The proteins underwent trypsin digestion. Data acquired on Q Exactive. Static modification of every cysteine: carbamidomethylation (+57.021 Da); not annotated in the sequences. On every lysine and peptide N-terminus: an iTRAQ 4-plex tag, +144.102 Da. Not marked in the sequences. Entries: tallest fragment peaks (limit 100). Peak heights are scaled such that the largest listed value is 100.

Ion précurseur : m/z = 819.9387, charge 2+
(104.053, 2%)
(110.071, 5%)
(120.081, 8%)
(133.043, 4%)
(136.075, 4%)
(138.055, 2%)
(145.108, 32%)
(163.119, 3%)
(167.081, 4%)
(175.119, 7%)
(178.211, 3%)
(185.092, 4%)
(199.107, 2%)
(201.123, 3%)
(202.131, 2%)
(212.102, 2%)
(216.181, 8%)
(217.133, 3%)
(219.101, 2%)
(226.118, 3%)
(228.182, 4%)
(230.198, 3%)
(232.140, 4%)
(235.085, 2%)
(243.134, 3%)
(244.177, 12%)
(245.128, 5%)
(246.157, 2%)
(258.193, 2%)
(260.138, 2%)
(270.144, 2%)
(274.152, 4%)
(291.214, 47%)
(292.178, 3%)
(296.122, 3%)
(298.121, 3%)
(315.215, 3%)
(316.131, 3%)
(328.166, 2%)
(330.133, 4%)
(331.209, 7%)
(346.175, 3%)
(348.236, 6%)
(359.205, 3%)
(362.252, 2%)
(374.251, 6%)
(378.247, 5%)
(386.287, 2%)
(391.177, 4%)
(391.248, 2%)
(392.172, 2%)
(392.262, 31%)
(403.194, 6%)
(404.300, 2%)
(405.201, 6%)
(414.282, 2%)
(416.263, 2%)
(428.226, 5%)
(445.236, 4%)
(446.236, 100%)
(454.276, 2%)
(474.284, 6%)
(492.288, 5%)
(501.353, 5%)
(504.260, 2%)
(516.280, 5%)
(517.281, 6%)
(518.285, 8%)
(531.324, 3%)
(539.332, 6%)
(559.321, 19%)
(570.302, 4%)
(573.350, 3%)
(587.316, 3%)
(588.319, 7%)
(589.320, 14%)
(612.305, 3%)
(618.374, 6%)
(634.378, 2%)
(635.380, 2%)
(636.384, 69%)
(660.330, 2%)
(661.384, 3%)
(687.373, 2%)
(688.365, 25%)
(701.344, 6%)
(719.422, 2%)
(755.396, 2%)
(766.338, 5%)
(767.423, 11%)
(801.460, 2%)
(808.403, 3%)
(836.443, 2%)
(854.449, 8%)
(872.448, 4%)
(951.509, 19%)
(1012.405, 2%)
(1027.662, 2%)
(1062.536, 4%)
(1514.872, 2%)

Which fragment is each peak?
imm. M (104.053) | imm. F (120.081) | intact tag (145.108) | PS-H2O internal (167.081) | PS internal (185.092) | a1 (216.181) | PF-CO internal (217.133) | IE internal (243.134) | b1 (244.177) | PF internal (245.128) | y1 (291.214) | PSM-H2O internal (298.121) | PSM internal (316.131) | PFT-H2O internal (328.166) | b2 (331.209) | PFT internal (346.175) | y2-H2O (374.251) | y2 (392.262) | b3-H2O (428.226) | b3 (446.236) | a4 (531.324) | y3 (539.332) | b4 (559.321) | y9-H2O^2 (588.319) | y4-H2O (618.374) | y4 (636.384) | b5 (688.365) | y5 (767.423) | y6-H2O (836.443) | y6 (854.449) | b7 (872.448) | y7 (951.509) | y8-H2O (1062.536)

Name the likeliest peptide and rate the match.
VSDIEPSMPFTK
Reliability: 99%

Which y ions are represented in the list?
y1, y2, y3, y4, y5, y6 and y7.

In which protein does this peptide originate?
Presequence protease, mitochondrial (Pitrm1, Q8K411), residues 562 to 573.